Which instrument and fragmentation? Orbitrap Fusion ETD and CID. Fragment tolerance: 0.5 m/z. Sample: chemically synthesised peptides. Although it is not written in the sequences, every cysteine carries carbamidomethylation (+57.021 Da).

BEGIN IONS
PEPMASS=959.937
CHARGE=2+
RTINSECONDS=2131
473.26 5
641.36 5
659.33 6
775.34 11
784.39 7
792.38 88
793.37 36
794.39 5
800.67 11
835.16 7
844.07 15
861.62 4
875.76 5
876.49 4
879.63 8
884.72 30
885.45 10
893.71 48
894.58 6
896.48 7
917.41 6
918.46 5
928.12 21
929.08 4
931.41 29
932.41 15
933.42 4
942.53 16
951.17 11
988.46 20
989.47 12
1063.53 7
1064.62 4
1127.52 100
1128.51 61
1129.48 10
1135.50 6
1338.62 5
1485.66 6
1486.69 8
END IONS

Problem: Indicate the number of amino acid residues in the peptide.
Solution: A total of 17 residues.

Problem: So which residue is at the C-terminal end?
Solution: D, aspartate.

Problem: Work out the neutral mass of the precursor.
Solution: M = (m/z − 1.00728) × 2 = 1917.859 Da.

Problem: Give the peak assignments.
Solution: 792.38 -> y7 | 988.46 -> y9 +PV | 1135.50 -> y10 +M(ox) | 784.39 -> b7 | 931.41 -> b8 +M(ox) | 1127.52 -> b10 +PV | 1338.62 -> b12 +PN | 1485.66 -> b13 +F | 800.67 -> b14^2 +N | 844.07 -> b15^2 +S | 893.71 -> b16^2 +V | 775.34 -> y7-NH3 | 951.17 -> parent-H2O^2 | 793.37 -> y7 isotope | 932.41 -> b8 isotope | 989.47 -> y9 isotope | 1128.51 -> b10 isotope

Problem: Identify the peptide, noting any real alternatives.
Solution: LPHSEGYM(ox)PVPNFNSVD (confidence 0.99)

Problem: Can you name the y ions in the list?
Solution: y7, y9 and y10.

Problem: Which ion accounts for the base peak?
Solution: Identity of m/z 1127.52: b10 - the first 10 residues (LPHSEGYMPV), charge 1+.

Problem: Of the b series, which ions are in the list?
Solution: b7, b8, b10, b12, b13, b14, b15 and b16.

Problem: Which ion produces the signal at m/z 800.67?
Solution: m/z: 800.67 | Ion: b14^2 | Description: the first 14 residues (LPHSEGYMPVPNFN), charge 2+